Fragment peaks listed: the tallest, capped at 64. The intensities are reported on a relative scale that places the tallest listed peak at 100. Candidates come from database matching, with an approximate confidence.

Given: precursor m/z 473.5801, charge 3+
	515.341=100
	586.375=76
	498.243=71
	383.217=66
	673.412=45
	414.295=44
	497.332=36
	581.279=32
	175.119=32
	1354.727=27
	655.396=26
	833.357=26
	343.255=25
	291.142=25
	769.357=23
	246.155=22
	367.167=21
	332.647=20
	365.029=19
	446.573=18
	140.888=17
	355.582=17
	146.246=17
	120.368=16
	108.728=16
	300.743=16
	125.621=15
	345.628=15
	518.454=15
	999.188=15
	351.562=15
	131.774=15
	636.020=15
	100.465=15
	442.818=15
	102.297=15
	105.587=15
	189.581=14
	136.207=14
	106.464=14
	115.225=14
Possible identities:
1. (+229.16)-LATASTM(+15.99)DHAR (0.99)
Mods: a TMT 6/10/11-plex tag on the N-terminus and oxidation on M7 | Formula: C55[13C]4H100N17[15N]O20S | Theoretical neutral mass: 1417.7187 Da | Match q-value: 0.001 | From protein: Myelin basic protein (Mbp, P04370) | Protein's organism: Mus musculus | Termini: one end was not made by the enzyme
Explained peaks: b3 (515.34), b4 (586.38), y4 (498.24), y3 (383.22), b5 (673.41), b2 (414.30), b3-H2O (497.33), y5-CH4SO (581.28), y1 (175.12), b5-H2O (655.40), y7 (833.36), b1 (343.26), y7-CH4SO (769.36), y2 (246.16)

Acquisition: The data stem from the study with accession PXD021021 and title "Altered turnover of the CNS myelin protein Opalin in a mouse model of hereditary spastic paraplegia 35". Origin (species): Mus musculus. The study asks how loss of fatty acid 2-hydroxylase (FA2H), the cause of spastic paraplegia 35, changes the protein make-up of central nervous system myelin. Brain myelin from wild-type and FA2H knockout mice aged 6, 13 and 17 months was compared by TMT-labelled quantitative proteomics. Conditions of this sample: material: brain myelin; mixed conditions: wild type and FA2H knockout at 6, 13 and 17 months. The digestion used trypsin. Instrument = LTQ Orbitrap Velos. The software merged each recognised isotope cluster into one peak at charge 1.